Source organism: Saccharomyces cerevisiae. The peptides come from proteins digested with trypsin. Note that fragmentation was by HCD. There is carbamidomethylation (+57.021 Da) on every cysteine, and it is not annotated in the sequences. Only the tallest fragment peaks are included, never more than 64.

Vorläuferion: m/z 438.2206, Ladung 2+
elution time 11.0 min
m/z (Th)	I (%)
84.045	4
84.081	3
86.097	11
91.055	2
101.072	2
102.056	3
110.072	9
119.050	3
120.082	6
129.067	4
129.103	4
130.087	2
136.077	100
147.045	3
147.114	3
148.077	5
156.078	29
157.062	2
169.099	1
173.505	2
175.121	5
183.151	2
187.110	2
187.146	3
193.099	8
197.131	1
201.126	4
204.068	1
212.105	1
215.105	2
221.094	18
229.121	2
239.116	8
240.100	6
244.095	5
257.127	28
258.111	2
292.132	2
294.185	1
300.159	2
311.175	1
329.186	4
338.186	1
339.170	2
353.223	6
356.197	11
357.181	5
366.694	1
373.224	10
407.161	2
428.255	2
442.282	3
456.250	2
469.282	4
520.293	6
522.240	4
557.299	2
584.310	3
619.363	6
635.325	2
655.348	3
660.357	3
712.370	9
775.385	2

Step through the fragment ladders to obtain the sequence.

The precursor is at m/z 438.2206, its charge is 2+, and its neutral mass is 874.427 Da.

The y ions, taken from the C-terminus, build up from water plus a proton (19.018):
y1 156.078: +137.060 = H
y2 257.127: +101.049 = T
y3 356.197: +99.070 = V
y4 469.282: +113.085 = L/I
y5 584.310: +115.028 = D
y6 655.348: +71.038 = A
y7 712.370: +57.022 = G
The gap from the last y ion to the whole peptide (MH+) is 163.06, which corresponds to Y

b fragments, read from the N-terminus, starting with one proton (1.007):
b2 221.094: +220.087 = maybe G + Y; order not shown
b3 292.132: +71.038 = A
b4 407.161: +115.029 = D

matched_peptide = YGADIVTH; calculated_mass = 874.418 Da. The mass differences alone cannot distinguish L from I.

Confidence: 99%
Peak labels: 136.077 immonium Y | 156.078 y1+ | 257.127 y2+ | 221.094 b2+ | 86.097 immonium L/I | 356.197 y3+ | 110.072 immonium H | 712.370 y7+ | 193.099 a2+ | 239.116 y2-H2O+ | 357.181 internal GADI | 244.095 internal GAD | 201.126 internal VT | 129.067 internal GA | 469.282 y4+ | 584.310 y5+ | 655.348 y6+ | 300.159 internal ADI | 407.161 b4+ | 292.132 b3+ | 101.072 internal GA-CO | 229.121 internal DI | 338.186 y3-H2O+